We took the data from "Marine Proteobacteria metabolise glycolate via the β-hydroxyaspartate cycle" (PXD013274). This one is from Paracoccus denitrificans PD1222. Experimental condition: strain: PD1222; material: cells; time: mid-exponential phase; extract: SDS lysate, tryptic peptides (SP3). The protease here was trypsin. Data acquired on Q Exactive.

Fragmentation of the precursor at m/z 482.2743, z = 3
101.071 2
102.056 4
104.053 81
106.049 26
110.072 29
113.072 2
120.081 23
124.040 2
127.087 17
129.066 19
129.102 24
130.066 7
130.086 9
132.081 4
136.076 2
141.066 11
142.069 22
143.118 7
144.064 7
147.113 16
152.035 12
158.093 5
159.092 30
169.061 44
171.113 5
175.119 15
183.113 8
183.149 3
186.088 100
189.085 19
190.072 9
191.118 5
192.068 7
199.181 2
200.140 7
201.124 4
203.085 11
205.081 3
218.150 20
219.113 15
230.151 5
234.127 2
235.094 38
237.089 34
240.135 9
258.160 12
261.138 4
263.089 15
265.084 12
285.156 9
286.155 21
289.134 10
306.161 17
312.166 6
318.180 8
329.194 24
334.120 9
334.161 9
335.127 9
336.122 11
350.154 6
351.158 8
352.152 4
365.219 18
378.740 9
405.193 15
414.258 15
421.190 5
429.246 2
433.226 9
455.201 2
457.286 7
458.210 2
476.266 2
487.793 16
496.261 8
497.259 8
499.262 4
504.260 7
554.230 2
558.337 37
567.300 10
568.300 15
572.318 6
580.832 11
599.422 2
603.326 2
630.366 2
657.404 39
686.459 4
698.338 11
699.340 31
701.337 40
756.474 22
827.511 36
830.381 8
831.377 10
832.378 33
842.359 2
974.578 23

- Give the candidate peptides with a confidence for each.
  GQVWFAVVTKPGR
Confidence in the match: 99%

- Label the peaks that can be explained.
  immonium Q 101.071, immonium F 120.081, a(2) 158.093, immonium W 159.092, b(2)-17 169.061, y(1) 175.119, b(2) 186.088, b(3) 285.156, y(3)-17 312.166, int(FAV) 318.180, y(3) 329.194, y(7)^2+ 378.740, int(WFA) 405.193, y(8)^2+ 414.258, int(VWF) 433.226, y(4) 457.286, precursor-18^3+ 476.266, y(9)^2+ 487.793, int(VWFA) 504.260, y(5) 558.337, y(10)-17^2+ 572.318, y(10)^2+ 580.832, y(11)^2+ 630.366, y(6) 657.404, y(7) 756.474, y(8) 827.511, y(9) 974.578